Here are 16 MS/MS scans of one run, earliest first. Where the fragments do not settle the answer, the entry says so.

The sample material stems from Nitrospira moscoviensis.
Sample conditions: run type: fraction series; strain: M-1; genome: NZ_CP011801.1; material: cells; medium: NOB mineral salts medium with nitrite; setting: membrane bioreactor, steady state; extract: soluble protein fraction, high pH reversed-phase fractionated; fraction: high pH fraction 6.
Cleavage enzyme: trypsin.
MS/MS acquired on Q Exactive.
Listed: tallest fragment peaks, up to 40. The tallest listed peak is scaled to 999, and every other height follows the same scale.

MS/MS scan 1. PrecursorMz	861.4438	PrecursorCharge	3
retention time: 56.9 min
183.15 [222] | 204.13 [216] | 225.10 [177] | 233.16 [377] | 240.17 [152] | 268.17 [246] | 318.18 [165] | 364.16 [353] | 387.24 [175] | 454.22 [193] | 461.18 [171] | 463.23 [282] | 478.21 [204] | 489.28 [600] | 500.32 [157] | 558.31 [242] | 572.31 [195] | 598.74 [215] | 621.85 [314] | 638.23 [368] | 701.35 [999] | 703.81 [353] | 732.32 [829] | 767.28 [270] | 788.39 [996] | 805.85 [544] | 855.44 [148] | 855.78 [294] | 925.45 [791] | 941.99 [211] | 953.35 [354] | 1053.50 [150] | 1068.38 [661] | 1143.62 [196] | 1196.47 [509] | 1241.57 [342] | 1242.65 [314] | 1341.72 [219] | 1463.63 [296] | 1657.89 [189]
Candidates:
1) N[Deamidated]GKPFRIDTIVVSTQHSPDVTNR, medium
What each peak is:
225.10	internal HS
454.22	y8-H2O++
463.23	y8++
489.28	y4+
572.31	b10++
621.85	b11++
701.35	y6+
788.39	y7+
855.44	precursor-H2O+++
855.78	precursor-NH3+++
925.45	y8+
1053.50	y9+
1143.62	b10+
1241.57	y11+
1657.89	b15+

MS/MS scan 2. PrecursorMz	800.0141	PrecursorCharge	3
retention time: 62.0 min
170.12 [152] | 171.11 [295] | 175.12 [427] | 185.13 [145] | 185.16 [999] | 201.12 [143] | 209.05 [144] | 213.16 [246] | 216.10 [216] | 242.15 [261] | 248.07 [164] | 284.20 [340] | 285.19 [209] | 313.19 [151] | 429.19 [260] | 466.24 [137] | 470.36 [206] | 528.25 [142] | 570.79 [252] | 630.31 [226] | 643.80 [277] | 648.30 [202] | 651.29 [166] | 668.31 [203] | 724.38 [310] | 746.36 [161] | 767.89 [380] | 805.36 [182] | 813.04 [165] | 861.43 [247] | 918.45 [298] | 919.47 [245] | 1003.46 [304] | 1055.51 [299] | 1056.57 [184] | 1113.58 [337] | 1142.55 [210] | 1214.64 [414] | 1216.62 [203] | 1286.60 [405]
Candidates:
1) LVSC[Carbamidomethyl]SEDDMFASHGHSIWYR via the M+1 peak, fairly high
What each peak is:
175.12	y1+
185.16	a2+
213.16	b2+
528.25	y8++
724.38	y5+
746.36	y12++
861.43	y6+
918.45	y7+
1055.51	y8+
1142.55	y9+

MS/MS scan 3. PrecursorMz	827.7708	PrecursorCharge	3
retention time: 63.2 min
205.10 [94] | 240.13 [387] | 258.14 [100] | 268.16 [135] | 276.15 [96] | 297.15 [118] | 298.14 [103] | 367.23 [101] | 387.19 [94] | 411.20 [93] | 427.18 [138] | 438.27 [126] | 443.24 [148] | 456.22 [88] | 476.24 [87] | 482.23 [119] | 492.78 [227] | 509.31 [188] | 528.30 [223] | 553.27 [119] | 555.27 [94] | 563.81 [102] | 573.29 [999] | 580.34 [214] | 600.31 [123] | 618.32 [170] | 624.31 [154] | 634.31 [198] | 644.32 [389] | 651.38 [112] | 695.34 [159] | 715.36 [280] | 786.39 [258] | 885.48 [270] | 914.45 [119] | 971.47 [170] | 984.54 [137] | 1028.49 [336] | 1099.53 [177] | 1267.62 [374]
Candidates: unknown

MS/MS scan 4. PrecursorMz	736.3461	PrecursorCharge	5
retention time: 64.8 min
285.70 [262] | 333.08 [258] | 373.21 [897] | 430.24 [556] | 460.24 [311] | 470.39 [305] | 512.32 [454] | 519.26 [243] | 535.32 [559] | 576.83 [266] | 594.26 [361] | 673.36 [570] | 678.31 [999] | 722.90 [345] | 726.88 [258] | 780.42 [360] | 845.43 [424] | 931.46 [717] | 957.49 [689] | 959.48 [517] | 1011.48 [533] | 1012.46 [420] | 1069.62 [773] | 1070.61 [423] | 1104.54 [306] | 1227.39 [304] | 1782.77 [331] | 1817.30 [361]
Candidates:
1) YC[Carbamidomethyl]DKHLSPDAPALWC[Carbamidomethyl]GDMNVAPRPIDVHSPEK via the M+2 peak, fairly high
What each peak is:
333.08	internal C[Carbamidomethyl]GD
373.21	y3+
460.24	y4+
594.26	b10++
673.36	y12++
678.31	b12++
722.90	y13++
845.43	y15++
931.46	y17++
1011.48	y18++
1104.54	y19++

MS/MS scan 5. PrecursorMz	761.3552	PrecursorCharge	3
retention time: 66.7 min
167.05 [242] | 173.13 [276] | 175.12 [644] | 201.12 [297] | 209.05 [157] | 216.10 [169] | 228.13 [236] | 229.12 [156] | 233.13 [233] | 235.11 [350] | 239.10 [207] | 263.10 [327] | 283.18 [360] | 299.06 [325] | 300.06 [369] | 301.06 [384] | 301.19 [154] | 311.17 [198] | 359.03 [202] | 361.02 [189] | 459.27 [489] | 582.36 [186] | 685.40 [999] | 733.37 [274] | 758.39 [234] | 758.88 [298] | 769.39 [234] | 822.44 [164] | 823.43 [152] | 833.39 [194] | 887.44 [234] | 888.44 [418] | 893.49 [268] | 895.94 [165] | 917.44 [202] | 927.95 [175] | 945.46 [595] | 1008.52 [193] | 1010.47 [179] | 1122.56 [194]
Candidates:
1) FDEGGPYSSSGARPWIDAVNR via the M+1 peak, fairly high
What each peak is:
175.12	y1+
216.10	internal SGA
235.11	a2+
263.10	b2+
459.27	y4+
758.39	y14++
758.88	y14++ 13C
888.44	y16++
945.46	y18++

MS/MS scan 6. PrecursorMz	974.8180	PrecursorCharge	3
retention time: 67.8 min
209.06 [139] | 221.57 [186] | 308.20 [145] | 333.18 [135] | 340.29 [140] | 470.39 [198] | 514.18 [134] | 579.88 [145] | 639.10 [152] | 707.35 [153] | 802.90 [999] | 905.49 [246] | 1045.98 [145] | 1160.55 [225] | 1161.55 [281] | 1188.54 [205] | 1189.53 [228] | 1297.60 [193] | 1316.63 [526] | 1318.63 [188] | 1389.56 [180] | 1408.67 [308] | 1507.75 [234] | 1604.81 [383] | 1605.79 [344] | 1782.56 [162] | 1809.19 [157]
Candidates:
1) DRPAFNEVMGAKPPINYDAMTLKGER via the M+2 peak, low
What each peak is:
308.20	internal PPI
707.35	b13++
802.90	y14++
905.49	y8+
1160.55	a11+
1161.55	a11+ 13C
1188.54	b11+
1189.53	b11+ 13C
1297.60	y11+
1316.63	b12+
1507.75	y13+
1604.81	y14+

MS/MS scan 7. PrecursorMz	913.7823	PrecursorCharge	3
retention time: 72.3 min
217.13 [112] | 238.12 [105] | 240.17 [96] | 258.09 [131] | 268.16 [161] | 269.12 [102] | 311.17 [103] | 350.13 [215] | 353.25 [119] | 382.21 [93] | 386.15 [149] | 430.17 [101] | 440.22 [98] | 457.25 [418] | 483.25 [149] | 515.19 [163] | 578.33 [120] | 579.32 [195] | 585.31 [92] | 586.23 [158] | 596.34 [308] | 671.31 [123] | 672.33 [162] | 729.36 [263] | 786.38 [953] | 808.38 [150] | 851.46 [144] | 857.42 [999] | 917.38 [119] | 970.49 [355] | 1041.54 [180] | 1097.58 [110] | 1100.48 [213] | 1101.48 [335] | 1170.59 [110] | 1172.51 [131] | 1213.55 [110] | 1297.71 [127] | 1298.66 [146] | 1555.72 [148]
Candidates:
1) ITNPGLPSAPFSPC[Carbamidomethyl]QEAIAGGSQPNAR via the M+2 peak, high
What each peak is:
258.09	internal PC[Carbamidomethyl]
268.16	internal PGL
269.12	internal NPG
311.17	b3-H2O+
382.21	internal NPGL
386.15	internal PC[Carbamidomethyl]Q
440.22	y4-NH3+
457.25	y4+
483.25	b5+
515.19	internal PC[Carbamidomethyl]QE
578.33	b6-H2O+
579.32	b6-NH3+
585.31	y5+
586.23	internal PC[Carbamidomethyl]QEA
596.34	b6+
672.33	y6+
729.36	y7+
786.38	y8+
851.46	b9+
857.42	y9+
970.49	y10+
1041.54	y11+
1170.59	y12+
1298.66	y13+
1555.72	y15+

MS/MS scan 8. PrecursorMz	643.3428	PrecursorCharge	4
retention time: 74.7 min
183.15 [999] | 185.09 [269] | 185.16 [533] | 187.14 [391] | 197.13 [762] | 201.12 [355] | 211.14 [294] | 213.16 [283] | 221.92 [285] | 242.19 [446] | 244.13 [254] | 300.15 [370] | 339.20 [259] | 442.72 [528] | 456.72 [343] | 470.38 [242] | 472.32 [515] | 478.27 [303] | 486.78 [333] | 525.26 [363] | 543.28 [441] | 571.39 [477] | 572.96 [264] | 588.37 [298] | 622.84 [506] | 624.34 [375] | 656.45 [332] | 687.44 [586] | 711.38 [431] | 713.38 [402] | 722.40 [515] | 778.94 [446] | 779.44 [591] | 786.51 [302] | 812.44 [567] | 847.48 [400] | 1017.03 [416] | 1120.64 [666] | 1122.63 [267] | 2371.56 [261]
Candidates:
1) RGIVM[Oxidation]SDHTLGSIVDQSIAELRR via the M+1 peak, low
What each peak is:
456.72	b8++
478.27	y8-NH3++
486.78	y8++
711.38	b7-CH4SO+
722.40	y13++
778.94	y14++
779.44	y14++ 13C

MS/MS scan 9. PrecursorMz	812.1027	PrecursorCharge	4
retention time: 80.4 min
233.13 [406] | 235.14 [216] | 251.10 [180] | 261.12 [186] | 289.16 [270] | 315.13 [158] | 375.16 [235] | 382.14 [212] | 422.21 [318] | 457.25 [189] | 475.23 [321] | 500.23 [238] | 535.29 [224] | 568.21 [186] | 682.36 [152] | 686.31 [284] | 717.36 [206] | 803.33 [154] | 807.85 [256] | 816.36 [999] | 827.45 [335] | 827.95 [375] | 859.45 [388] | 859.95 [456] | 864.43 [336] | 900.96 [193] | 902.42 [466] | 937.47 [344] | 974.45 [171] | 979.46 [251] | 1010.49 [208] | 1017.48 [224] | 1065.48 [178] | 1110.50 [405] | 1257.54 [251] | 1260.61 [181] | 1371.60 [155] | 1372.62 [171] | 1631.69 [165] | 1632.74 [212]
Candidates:
1) INGEHFGFYSESGSTPYNFMDFNKGENR via the M+1 peak, fairly high
What each peak is:
233.13	internal PY-CO
251.10	internal YS
261.12	internal PY
289.16	y2+
375.16	internal PYN
475.23	y4+
686.31	y11++
717.36	y6+
807.85	y13-NH3++
816.36	y13++
864.43	y7+
902.42	b8+
979.46	y8+
1065.48	b9+
1110.50	y9+
1257.54	y10+
1371.60	y11+

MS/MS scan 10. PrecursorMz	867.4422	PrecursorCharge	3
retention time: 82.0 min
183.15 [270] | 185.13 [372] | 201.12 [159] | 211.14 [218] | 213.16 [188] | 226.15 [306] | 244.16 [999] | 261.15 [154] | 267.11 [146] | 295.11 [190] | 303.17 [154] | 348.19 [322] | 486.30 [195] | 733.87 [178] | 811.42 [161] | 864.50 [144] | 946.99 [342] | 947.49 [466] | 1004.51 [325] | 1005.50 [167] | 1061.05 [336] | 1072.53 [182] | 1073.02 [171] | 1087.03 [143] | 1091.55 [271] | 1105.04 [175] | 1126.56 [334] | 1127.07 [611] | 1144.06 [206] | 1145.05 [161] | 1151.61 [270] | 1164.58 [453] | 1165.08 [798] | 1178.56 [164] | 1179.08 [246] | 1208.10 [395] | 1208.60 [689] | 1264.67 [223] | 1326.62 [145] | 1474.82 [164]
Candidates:
1) ALYMLDLAIEREPTRGESYFPK via the M+1 peak, fairly high
What each peak is:
185.13	b2+
226.15	y2-H2O+
244.16	y2+
348.19	b3+
733.87	y12++
946.99	y16++
947.49	y16++ 13C
1004.51	y17++
1061.05	y18++
1105.04	b19++
1126.56	y19++
1127.07	y19++ 13C
1208.10	y20++
1208.60	y20++ 13C

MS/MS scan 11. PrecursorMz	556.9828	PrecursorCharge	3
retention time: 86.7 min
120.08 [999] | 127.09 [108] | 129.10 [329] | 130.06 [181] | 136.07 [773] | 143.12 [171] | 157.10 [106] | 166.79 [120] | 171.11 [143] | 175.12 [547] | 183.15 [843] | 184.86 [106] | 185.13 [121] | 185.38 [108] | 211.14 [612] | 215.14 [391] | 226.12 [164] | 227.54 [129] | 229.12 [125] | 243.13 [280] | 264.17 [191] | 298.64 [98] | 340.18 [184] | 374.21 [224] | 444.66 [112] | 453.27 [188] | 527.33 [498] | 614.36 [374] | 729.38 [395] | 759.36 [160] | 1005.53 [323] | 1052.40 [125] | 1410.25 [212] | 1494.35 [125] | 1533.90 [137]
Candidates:
1) IEPIPIYIDSPLAAR via the M+1 peak, high
What each peak is:
136.07	imm. Y
175.12	y1+
183.15	internal PI-CO
185.13	internal LA
211.14	internal PI
215.14	a2+
229.12	internal ID
243.13	b2+
264.17	y5++
340.18	b3+
374.21	internal PIY
453.27	b4+
527.33	y5+
614.36	y6+
729.38	y7+
1005.53	y9+

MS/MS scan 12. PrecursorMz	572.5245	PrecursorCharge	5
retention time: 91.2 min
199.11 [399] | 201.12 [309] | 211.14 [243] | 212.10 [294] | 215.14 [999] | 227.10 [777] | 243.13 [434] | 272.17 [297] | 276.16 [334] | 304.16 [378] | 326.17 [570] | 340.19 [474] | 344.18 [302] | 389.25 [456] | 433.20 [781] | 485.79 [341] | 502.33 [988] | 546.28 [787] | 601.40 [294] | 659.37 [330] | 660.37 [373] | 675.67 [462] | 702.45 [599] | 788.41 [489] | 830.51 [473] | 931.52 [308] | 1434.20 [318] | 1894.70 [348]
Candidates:
1) KKPAYTVAILGATGAVGKETLEILEER via the M+1 peak, low
What each peak is:
304.16	y2+
326.17	internal ETL-H2O
344.18	internal ETL
433.20	y3+
546.28	y4+
659.37	y5+
660.37	y5+ 13C
788.41	y6+

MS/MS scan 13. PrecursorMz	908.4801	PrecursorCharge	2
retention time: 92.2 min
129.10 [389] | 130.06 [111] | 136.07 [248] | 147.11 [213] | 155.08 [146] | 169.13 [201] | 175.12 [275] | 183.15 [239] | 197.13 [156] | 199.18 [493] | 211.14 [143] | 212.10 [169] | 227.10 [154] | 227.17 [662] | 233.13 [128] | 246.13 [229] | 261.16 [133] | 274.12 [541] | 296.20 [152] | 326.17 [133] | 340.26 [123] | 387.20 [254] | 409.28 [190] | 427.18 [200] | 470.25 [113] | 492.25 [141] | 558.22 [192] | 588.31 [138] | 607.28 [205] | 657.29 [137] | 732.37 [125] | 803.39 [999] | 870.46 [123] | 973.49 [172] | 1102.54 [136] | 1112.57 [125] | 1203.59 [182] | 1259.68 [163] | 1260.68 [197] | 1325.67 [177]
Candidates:
1) LIIC[Carbamidomethyl]ITEGIPVN[Deamidated]DMVK, high
What each peak is:
129.10	y1-H2O+
147.11	y1+
199.18	a2+
227.17	b2+
340.26	b3+
387.20	internal IIC[Carbamidomethyl]
427.18	internal PVN[Deamidated]D
492.25	y4+
558.22	internal PVN[Deamidated]DM
607.28	y5+
657.29	internal PVN[Deamidated]DMV
803.39	y7+
973.49	y9+
1102.54	y10+
1203.59	y11+

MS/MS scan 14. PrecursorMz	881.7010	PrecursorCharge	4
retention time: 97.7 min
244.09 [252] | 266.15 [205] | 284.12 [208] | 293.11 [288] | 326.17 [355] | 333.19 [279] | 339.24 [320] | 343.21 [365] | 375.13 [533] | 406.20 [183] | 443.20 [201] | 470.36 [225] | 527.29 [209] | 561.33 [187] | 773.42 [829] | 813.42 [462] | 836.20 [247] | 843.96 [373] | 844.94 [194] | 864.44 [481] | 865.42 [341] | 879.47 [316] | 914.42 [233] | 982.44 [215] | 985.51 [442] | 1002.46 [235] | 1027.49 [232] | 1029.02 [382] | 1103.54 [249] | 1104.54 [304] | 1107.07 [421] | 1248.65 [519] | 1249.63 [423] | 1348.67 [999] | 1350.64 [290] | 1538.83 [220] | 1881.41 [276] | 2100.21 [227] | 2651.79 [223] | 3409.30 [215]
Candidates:
1) QDMITPDLLPSVGVSPDAPLKPLTEAKEEFER via the M+1 peak, fairly high
What each peak is:
244.09	b2+
284.12	internal PDA
326.17	internal PDL
339.24	internal PLK
375.13	b3+
843.96	y14++
879.47	y15++
914.42	b8+
985.51	y17++
1027.49	b9+
1029.02	y18++
1107.07	y20++
1248.65	y23++
1348.67	y11+
1350.64	b13-NH3+

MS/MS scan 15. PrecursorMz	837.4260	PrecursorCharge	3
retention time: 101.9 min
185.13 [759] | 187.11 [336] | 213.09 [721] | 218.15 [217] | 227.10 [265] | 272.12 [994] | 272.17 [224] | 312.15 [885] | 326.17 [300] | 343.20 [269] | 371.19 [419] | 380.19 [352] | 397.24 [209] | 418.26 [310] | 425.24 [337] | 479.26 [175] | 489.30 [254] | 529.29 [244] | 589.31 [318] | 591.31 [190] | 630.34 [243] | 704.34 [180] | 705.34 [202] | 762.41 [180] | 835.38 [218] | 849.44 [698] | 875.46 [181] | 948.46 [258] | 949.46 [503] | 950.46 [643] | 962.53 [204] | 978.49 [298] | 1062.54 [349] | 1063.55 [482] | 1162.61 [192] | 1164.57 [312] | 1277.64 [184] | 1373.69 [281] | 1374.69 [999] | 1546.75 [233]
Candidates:
1) GVDVVIEHIGPEVWESC[Carbamidomethyl]LASLAK via the M+2 peak, fairly high
What each peak is:
218.15	y2+
272.12	b3+
326.17	internal PEV
343.20	a4+
371.19	b4+
380.19	internal IEH
418.26	y4+
479.26	internal VIEH
489.30	y5+
762.41	y7+
849.44	b8+
962.53	b9+
978.49	y9+
1164.57	y10+
1546.75	y14+

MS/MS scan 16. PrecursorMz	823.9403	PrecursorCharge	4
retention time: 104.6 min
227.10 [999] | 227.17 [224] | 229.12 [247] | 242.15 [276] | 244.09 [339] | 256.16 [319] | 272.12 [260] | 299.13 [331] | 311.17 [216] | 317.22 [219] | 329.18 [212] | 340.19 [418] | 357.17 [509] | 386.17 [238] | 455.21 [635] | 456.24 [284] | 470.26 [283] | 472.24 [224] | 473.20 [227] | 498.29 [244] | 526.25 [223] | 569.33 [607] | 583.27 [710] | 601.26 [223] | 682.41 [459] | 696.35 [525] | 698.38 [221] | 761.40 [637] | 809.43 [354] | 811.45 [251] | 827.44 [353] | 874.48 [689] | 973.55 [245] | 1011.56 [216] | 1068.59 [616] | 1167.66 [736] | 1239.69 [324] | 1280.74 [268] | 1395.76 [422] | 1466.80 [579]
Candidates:
1) ALAEALLEKEVLDAPEIDQILLQSSSQTVPA via the M+1 peak, medium
What each peak is:
256.16	b3+
272.12	internal AEA
311.17	internal LQS-H2O
329.18	internal LQS
340.19	internal PEI
357.17	internal IDQ
455.21	internal PEID
456.24	b5+
470.26	internal IDQI
569.33	b6+
583.27	internal PEIDQ
682.41	b7+
696.35	internal PEIDQI
698.38	b13++
811.45	b8+
1068.59	b10+
1167.66	b11+
1280.74	b12+
1395.76	b13+
1466.80	b14+